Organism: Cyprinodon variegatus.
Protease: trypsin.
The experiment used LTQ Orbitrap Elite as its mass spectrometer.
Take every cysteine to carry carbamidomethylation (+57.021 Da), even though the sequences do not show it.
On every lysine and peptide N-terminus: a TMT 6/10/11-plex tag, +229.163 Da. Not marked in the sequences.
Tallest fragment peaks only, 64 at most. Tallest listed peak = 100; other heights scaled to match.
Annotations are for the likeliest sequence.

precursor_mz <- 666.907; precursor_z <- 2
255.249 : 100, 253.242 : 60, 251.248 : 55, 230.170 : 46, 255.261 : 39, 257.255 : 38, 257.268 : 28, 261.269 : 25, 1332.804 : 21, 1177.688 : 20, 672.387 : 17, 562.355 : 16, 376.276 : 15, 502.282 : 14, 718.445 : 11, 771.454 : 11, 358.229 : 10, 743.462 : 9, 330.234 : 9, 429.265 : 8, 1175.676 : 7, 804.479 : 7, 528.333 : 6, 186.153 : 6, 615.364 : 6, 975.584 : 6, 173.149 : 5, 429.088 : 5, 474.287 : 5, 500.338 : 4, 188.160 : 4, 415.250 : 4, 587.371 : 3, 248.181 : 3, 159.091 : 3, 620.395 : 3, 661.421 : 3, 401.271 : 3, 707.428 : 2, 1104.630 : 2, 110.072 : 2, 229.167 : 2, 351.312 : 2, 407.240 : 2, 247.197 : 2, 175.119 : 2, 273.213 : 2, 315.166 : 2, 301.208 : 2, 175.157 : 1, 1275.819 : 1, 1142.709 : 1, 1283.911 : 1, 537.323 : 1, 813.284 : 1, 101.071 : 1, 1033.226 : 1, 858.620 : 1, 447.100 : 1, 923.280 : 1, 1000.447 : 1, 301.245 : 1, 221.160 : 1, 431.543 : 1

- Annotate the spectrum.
  101.071: imm. Q | 159.091: imm. W | 230.170: intact tag | 330.234: a1+ | 358.229: b1+ | 376.276: y1+ | 415.250: b2+ | 474.287: a3+ | 502.282: b3+ | 562.355: y2+ | 587.371: a4+ | 615.364: b4+ | 661.421: y3+ | 672.387: b5+ | 718.445: y4+ | 743.462: a6+ | 771.454: b6+ | 975.584: y7+ | 1332.804: parent+

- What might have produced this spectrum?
  QGSIGVWK (confidence 0.99)

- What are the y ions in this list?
  y1, y2, y3, y4 and y7.